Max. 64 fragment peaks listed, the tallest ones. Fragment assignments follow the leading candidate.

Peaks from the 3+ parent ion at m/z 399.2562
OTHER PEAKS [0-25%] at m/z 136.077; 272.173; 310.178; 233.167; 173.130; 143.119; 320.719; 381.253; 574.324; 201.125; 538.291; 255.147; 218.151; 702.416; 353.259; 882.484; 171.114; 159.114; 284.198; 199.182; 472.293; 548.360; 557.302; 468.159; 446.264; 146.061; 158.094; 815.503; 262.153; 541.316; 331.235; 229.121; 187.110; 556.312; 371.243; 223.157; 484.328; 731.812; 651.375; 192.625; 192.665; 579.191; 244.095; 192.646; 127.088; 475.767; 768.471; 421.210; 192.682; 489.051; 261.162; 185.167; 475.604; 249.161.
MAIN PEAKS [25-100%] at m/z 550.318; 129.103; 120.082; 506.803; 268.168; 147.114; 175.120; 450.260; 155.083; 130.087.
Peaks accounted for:
- 147.114: y1
- 218.151: y2
- 331.235: y3
- 446.264: y4
- 574.324: y5
- 702.416: y6
- 815.503: y7
- 155.083: b2
- 268.168: b3
- 381.253: b4
- 129.103: y1-18
- 130.087: y1-17
- 201.125: y2-17
- 556.312: y5-18
- 557.302: y5-17
- 127.088: a2
- 353.259: a4
- 284.198: int(GLL)
Candidate peptides: {"PGLLLKQDLAK": 0.99}
Modified residues: none
Elemental formula: C55H98N14O15
Error: +11.0 ppm
Precursor neutral mass: 1194.747 Da
Cleavage: one end was not made by the enzyme
Order not shown by the fragments: P1-G2

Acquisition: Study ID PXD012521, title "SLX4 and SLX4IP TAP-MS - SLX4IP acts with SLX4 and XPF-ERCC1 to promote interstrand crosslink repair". organism=Homo sapiens. Conditions of this sample: strain: HEK293T; material: cells; genotype: stable expression of C-terminal SFB-tagged SLX4IP; treatment: untreated; extract: tandem affinity purification (streptavidin and S-protein beads). The proteins had been digested by trypsin. Fragmentation was carried out by HCD, with Q Exactive as the instrument.